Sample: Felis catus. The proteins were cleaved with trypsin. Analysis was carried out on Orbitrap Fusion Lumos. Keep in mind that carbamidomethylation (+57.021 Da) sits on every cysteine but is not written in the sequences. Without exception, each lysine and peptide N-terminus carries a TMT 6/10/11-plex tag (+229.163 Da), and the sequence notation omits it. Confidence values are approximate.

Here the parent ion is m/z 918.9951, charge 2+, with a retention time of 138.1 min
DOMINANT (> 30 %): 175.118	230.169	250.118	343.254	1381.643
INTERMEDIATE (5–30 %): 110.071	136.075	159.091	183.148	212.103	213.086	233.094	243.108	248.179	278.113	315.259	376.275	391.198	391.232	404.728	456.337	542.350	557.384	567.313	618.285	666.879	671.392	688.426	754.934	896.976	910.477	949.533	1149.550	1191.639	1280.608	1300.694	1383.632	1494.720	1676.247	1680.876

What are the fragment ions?
y1 +R (175.12), y9 (1149.55), y10 +M (1280.61), y11 +T (1381.64), y12 +L (1494.72), b1 +L (343.25), b2 +L (456.34), b3 +T (557.38), b4 +M (688.43), b6 +FN (949.53), b8 +NQ (1191.64), a1 (315.26), parent-NH3²⁺ (910.48), intact tag (230.17)

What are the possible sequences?
LLTMFNNQLQTER (confidence 99%)

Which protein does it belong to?
Dipeptidase (DPEP1, A0ABI7VQ74), residues 98 to 110; number of other genes with the same peptide: 1.